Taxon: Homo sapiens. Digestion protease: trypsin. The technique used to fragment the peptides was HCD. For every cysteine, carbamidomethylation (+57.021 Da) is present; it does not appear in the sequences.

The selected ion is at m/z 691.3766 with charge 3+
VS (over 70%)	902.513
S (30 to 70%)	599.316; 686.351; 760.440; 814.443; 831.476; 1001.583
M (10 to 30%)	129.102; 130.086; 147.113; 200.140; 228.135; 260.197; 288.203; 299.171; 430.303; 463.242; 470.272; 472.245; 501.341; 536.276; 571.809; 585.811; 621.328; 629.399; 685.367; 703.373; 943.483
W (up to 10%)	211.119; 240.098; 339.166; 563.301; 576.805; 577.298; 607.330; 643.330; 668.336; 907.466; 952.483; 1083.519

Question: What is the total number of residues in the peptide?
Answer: The peptide is 19 residues long.

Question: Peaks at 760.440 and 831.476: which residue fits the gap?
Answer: With a residue mass of 71.037, alanine (A) matches the gap of 71.036.

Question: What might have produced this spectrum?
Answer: ARLEESKEQVAAMQAGLLK
Match confidence: very high, 99%

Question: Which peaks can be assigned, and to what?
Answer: 129.10 [y(1)-H2O], 130.09 [y(1)-NH3], 147.11 [y(1)], 200.14 [int(QV-CO)], 211.12 [b(2)-NH3], 228.14 [int(QV)], 260.20 [y(2)], 299.17 [int(QVA)], 430.30 [y(4)], 463.24 [b(8)-H2O++], 470.27 [b(4)], 472.25 [b(8)++], 501.34 [y(5)], 536.28 [b(9)++], 576.81 [b(10)-H2O++], 577.30 [b(10)-NH3++], 585.81 [b(10)++], 599.32 [b(5)], 621.33 [b(11)++], 629.40 [y(6)], 668.34 [b(6)-H2O], 686.35 [b(6)], 760.44 [y(7)], 814.44 [b(7)], 831.48 [y(8)], 902.51 [y(9)], 943.48 [b(8)], 1001.58 [y(10)]

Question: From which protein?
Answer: E3 ubiquitin-protein ligase HECTD3 (HECTD3, Q5T447), residues 706 to 724.

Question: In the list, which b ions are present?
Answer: b4, b5, b6, b7, b8, b9, b10 and b11.

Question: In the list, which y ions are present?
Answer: y1, y2, y4, y5, y6, y7, y8, y9 and y10.